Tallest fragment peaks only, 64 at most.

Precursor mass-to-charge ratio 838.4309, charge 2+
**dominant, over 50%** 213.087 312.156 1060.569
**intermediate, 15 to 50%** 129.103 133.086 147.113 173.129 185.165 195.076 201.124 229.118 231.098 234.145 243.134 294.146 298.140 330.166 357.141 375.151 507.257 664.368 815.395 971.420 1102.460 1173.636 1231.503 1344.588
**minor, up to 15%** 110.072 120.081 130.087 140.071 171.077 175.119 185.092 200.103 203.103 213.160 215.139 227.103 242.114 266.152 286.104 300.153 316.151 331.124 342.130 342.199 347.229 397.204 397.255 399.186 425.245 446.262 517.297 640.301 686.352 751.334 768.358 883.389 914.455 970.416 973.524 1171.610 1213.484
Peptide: IDSTAQPEAVFAAEVK
Confidence: probable, 90%
Modifications: none
Elemental formula: C74H118N18O26
Error: +0.5 ppm
Intensity explained: 21%
Cleavages seen: 7 of 15
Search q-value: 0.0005
Taxon: Spodoptera frugiperda
Precursor neutral mass: 1674.847 Da
Residues whose order the peaks leave open: I1-D2, T4-Q6, P7-V10, A13-V15
Assigned peaks:
- y10, 1060.57
- a2, 201.12
- b2, 229.12
- b3-H2O, 298.14
- y1, 147.11
- y1-H2O, 129.10
- y6, 664.37
- y11-NH3, 1171.61
- b3, 316.15
- y4, 446.26
- b4-H2O, 399.19
- y1-NH3, 130.09
- Imm-F, 120.08
- y5, 517.30

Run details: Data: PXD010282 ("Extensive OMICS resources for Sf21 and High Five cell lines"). The study's record names Spodoptera frugiperda and Trichoplusia ni. Conditions of this sample: strain: Sf21; material: cells; extract: tryptic peptides, high pH reversed-phase prefractionated; method: MaxQuant Andromeda peak list, HCD FTMS. Peptides were produced with trypsin as the protease. Multiply charged fragments may be listed at their singly charged m/z, since the data were charge-deconvoluted.